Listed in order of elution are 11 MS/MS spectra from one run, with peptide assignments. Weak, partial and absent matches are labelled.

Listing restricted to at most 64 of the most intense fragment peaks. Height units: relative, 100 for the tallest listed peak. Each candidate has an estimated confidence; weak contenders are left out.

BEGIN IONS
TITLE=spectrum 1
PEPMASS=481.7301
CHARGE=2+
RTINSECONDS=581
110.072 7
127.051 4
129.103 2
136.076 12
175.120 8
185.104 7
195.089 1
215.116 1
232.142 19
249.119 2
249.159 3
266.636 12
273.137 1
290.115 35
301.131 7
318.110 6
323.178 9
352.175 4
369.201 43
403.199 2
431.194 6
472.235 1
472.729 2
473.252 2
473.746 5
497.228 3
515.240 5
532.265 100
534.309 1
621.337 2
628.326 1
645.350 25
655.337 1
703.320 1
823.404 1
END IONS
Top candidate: N(-nh3)GYIYHGR (70%)
Fragment matches: imm. H at 110.072 | a(2) at 127.051 | imm. Y at 136.076 | y(1) at 175.120 | internal HG at 195.089 | y(2)-NH3 at 215.116 | y(2) at 232.142 | y(4)(2+) at 266.636 | internal YH-CO at 273.137 | a(3) at 290.115 | internal YH at 301.131 | b(3) at 318.110 | y(5)(2+) at 323.178 | y(3)-NH3 at 352.175 | y(3) at 369.201 | a(4) at 403.199 | b(4) at 431.194 | parent-H2O(2+) at 472.729 | y(4)-NH3 at 515.240 | y(4) at 532.265 | y(5)-NH3 at 628.326 | y(5) at 645.350

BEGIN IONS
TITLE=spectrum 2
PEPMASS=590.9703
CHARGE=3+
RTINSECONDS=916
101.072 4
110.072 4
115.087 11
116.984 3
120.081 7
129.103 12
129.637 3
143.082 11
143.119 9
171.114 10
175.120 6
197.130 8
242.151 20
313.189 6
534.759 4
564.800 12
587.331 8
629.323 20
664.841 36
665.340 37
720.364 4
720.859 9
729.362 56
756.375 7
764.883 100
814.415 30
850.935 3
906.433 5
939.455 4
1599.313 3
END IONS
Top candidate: AAVAEAEQARADAAAAQR isolated at M+1 (90%)
Fragment matches: imm. Q at 101.072 | a(2) at 115.087 | b(2) at 143.082 | internal AV-CO at 143.119 | internal AV at 171.114 | y(1) at 175.120 | b(3) at 242.151 | b(4) at 313.189 | y(11)(2+) at 564.800 | y(6) at 587.331 | y(12)(2+) at 629.323 | y(13)(2+) at 664.841 | y(13)(2+) iso1 at 665.340 | y(14)-H2O(2+) at 720.364 | y(14)-H2O(2+) iso1 at 720.859 | y(14)(2+) at 729.362 | y(8)-NH3 at 756.375 | y(15)(2+) at 764.883 | y(16)(2+) at 814.415

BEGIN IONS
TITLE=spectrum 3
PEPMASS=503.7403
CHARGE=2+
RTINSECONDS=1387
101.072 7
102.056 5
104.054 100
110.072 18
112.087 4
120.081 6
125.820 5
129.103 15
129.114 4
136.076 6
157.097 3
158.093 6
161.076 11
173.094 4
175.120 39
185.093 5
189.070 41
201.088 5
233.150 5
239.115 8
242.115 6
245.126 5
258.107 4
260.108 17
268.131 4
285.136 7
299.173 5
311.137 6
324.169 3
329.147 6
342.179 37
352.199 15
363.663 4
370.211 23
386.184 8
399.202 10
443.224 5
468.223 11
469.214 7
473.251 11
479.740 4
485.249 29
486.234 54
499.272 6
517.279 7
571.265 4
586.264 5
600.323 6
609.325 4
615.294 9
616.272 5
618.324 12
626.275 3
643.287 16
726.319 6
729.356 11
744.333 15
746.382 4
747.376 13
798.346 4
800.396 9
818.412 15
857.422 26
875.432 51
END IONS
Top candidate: MGAETFHTL (99%)
Fragment matches: imm. E at 102.056 | imm. M at 104.054 | imm. H at 110.072 | imm. F at 120.081 | a(2) at 161.076 | internal AE-CO at 173.094 | b(2) at 189.070 | internal AE at 201.088 | y(2) at 233.150 | internal HT at 239.115 | b(3) at 260.108 | internal FH at 285.136 | y(3)-H2O at 352.199 | y(3) at 370.211 | internal TFH at 386.184 | y(4)-H2O at 499.272 | y(4) at 517.279 | y(5)-H2O at 600.323 | y(5) at 618.324 | y(6)-H2O at 729.356 | y(6) at 747.376 | y(7)-H2O at 800.396 | y(7) at 818.412 | y(8)-H2O at 857.422 | y(8) at 875.432

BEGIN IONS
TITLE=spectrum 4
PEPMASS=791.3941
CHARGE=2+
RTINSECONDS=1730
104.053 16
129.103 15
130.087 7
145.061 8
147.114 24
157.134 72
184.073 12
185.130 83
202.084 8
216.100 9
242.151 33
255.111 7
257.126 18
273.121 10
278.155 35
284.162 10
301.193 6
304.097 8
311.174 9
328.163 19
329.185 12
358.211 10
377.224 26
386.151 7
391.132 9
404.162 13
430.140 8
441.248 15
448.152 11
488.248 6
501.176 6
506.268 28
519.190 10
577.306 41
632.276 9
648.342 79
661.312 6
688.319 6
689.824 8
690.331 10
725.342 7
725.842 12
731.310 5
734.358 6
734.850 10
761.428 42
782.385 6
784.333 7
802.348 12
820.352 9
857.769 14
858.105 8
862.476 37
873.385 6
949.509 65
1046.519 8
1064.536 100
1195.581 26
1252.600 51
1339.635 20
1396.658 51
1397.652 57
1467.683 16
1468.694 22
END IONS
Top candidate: IAGSGMDSTIAAEVMK isolated at M+1 (99%)
Fragment matches: imm. M at 104.053 | y(1)-H2O at 129.103 | y(1)-NH3 at 130.087 | internal GS at 145.061 | y(1) at 147.114 | a(2) at 157.134 | internal GSG-H2O at 184.073 | b(2) at 185.130 | internal GSG at 202.084 | internal AGS at 216.100 | b(3) at 242.151 | internal AGSG at 273.121 | y(2) at 278.155 | internal GMD at 304.097 | b(4)-H2O at 311.174 | b(4) at 329.185 | y(3) at 377.224 | internal SGMD at 391.132 | y(4) at 506.268 | y(5) at 577.306 | b(7) at 632.276 | y(6) at 648.342 | y(13)-H2O(2+) at 661.312 | y(14)-H2O(2+) at 689.824 | y(14)-H2O(2+) iso1 at 690.331 | y(15)-H2O(2+) at 725.342 | y(15)-NH3(2+) at 725.842 | y(7) at 761.428 | parent-NH3(2+) at 782.385 | b(9)-H2O at 802.348 | b(9) at 820.352 | y(8) at 862.476 | y(9) at 949.509 | y(10)-H2O at 1046.519 | y(10) at 1064.536 | y(11) at 1195.581 | y(12) at 1252.600 | y(13) at 1339.635 | y(14) at 1396.658 | y(14) iso1 at 1397.652 | y(15) at 1467.683 | y(15) iso1 at 1468.694

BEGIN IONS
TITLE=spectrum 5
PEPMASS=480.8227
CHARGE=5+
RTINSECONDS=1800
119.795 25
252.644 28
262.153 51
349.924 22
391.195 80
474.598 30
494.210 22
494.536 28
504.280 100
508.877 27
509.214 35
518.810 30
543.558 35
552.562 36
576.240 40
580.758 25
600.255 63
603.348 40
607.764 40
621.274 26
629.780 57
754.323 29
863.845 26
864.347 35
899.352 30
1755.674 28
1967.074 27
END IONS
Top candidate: TGRNEWANNVGGETMAAVIESR + a calcium ion in place of two protons (+37.947 Da) (site open) (40%)
Fragment matches: y(4)(2+) at 252.644 | y(2) at 262.153 | y(3) at 391.195 | y(4) at 504.280 | y(5) at 603.348 | y(12)(2+) at 629.780 | b(16)(2+) at 863.845 | b(16)(2+) iso1 at 864.347

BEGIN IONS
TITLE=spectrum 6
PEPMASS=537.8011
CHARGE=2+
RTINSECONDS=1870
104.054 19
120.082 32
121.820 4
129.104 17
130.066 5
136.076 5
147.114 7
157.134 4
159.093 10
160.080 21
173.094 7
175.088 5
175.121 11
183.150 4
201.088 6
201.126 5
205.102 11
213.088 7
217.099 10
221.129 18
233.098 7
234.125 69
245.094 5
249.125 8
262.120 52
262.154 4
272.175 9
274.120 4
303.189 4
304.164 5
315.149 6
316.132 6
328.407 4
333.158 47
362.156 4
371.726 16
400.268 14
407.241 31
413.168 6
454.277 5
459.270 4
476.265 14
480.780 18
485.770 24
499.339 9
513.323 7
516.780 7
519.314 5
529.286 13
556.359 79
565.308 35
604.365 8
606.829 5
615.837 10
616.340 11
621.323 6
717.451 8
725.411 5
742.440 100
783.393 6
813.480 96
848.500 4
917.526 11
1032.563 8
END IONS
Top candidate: NFAWGVKPR (99%)
Fragment matches: imm. F at 120.082 | imm. W at 159.093 | y(1) at 175.121 | a(2) at 234.125 | b(2)-NH3 at 245.094 | b(2) at 262.120 | y(2) at 272.175 | b(3)-H2O at 315.149 | b(3)-NH3 at 316.132 | b(3) at 333.158 | y(6)(2+) at 371.726 | y(3) at 400.268 | y(7)(2+) at 407.241 | y(8)(2+) at 480.780 | y(4) at 499.339 | parent-NH3(2+) at 529.286 | y(5) at 556.359 | y(6)-NH3 at 725.411 | y(6) at 742.440 | y(7) at 813.480

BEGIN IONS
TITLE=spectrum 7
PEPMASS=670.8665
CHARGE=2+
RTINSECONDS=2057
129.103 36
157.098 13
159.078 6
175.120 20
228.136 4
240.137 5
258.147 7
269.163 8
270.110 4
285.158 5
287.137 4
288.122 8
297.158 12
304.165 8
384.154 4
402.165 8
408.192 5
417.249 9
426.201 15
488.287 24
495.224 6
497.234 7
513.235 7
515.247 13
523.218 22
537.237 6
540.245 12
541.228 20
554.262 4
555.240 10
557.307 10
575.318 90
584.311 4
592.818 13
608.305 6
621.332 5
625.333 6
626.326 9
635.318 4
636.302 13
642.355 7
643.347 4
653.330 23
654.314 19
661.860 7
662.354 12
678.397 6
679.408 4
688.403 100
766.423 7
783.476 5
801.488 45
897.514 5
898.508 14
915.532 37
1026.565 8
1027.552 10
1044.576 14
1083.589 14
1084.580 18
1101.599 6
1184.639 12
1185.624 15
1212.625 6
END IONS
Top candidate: GVT(-h2o)GENLLSALER (60%) or GVTGE(-h2o)NLLSALER (10%)
Too few site-determining ions to place the modification firmly.
Fragment matches (best match): a(2) at 129.103 | b(2) at 157.098 | internal SA at 159.078 | y(1) at 175.120 | internal NL at 228.136 | b(3) at 240.137 | a(4) at 269.163 | internal T(-h2o)GE at 270.110 | y(2)-NH3 at 287.137 | b(4) at 297.158 | y(2) at 304.165 | internal T(-h2o)GEN at 384.154 | b(5)-H2O at 408.192 | y(3) at 417.249 | b(5) at 426.201 | y(4) at 488.287 | b(6)-NH3 at 523.218 | b(6) at 540.245 | y(5)-H2O at 557.307 | y(5) at 575.318 | y(11)-NH3(2+) at 584.311 | y(11)(2+) at 592.818 | a(7) at 625.333 | b(7)-H2O at 635.318 | b(7)-NH3 at 636.302 | y(12)(2+) at 642.355 | b(7) at 653.330 | parent-H2O(2+) at 661.860 | parent-NH3(2+) at 662.354 | y(6) at 688.403 | y(7)-H2O at 783.476 | y(7) at 801.488 | y(8)-H2O at 897.514 | y(8)-NH3 at 898.508 | y(8) at 915.532 | y(9)-H2O at 1026.565 | y(9)-NH3 at 1027.552 | y(9) at 1044.576 | y(10)-H2O at 1083.589 | y(10)-NH3 at 1084.580 | y(10) at 1101.599 | y(11) at 1184.639

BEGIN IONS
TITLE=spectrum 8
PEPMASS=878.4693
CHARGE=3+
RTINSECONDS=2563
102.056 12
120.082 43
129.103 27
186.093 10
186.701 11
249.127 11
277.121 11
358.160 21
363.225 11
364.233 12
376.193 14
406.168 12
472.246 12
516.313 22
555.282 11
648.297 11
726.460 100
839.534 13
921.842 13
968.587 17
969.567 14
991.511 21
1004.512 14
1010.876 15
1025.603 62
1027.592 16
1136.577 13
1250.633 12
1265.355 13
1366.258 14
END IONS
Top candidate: FEEAN(deam)KGTIFLDEIGELPLGLQAK (60%) or FEEANKGTIFLDEIGELPLGLQAK isolated at M+1 (30%)
Either deamidation, or the instrument picked a heavier isotope.
Fragment matches (best match): imm. E at 102.056 | imm. F at 120.082 | y(1)-H2O at 129.103 | a(2) at 249.127 | b(2) at 277.121 | internal FLD at 376.193 | b(3) at 406.168 | y(5) at 516.313 | y(7) at 726.460 | y(8) at 839.534 | y(9) at 968.587 | y(10) at 1025.603

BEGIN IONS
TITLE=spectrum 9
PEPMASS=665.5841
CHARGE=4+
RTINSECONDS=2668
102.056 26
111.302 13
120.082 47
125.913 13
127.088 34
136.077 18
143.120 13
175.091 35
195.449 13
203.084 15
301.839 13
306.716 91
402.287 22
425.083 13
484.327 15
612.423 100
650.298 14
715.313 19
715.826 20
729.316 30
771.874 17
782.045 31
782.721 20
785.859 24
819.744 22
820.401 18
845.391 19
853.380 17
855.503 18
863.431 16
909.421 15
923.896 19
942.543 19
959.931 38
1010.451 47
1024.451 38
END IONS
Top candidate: AMIDDLAAYGAPVMLFSGGEPLVRK with a calcium ion in place of two protons (+37.947 Da); the site is not settled (40%)
Fragment matches: imm. E at 102.056 | imm. F at 120.082 | imm. Y at 136.077 | a(2) at 175.091 | b(2) at 203.084 | y(5)(2+) at 306.716 | y(3) at 402.287 | y(5) at 612.423 | y(22)(3+) at 782.045 | y(23)(3+) at 819.744 | y(8) at 855.503 | y(24)(3+) at 863.431 | y(9) at 942.543

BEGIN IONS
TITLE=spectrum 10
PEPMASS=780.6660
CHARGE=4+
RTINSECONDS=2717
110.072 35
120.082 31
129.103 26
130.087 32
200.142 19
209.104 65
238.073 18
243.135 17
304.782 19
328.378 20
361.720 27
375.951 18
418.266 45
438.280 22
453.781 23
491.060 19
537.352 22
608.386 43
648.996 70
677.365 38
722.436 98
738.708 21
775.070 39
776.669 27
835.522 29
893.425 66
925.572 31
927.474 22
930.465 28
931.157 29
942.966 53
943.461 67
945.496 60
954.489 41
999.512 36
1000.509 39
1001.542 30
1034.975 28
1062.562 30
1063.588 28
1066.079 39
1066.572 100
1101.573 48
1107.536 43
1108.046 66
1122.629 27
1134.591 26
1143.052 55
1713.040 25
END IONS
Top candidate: ARPIVANLASEIVIETDNLPMATYPAAIK with a potassium ion in place of a proton (+37.956 Da) (unlocalised) (40%)
Fragment matches: y(1)-H2O at 129.103 | y(1)-NH3 at 130.087 | b(7)(2+) at 361.720 | b(8)(2+) at 418.266 | b(4) at 438.280 | b(9)(2+) at 453.781 | b(5) at 537.352 | b(6) at 608.386 | b(7) at 722.436 | b(8) at 835.522 | y(16)(2+) at 893.425 | y(17)(2+) at 942.966 | y(17)(2+) iso1 at 943.461 | y(18)(2+) at 999.512 | y(10) at 1062.562 | y(20)(2+) at 1107.536 | y(20)(2+) iso1 at 1108.046 | b(11) at 1122.629 | b(21)-H2O(2+) at 1134.591 | y(21)(2+) at 1143.052

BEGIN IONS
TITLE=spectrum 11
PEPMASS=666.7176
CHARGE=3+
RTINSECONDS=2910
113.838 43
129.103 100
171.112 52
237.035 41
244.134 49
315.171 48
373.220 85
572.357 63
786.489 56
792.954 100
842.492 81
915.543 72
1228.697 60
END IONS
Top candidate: DKAVASVVAELETLAKPTR (90%)
Fragment matches: internal AV at 171.112 | b(2) at 244.134 | b(3) at 315.171 | y(3) at 373.220 | y(5) at 572.357 | y(7) at 786.489 | y(15)(2+) at 792.954 | y(16)(2+) at 842.492 | y(8) at 915.543 | y(11) at 1228.697

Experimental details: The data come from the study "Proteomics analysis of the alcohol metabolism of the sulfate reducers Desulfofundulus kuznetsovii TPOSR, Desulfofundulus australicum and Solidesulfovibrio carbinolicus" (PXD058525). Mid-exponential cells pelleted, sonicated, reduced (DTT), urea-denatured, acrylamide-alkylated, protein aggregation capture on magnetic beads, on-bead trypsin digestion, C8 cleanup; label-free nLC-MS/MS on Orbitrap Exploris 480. Conditions of this sample: material: cells; genotype: wild type; treatment: electron donor: ethanol; dose: 20 mM; medium: sulfate basal medium with cobalt and vitamin B12; time: mid-exponential phase. Digestion was done with trypsin. These are HCD spectra acquired on Orbitrap Exploris 480.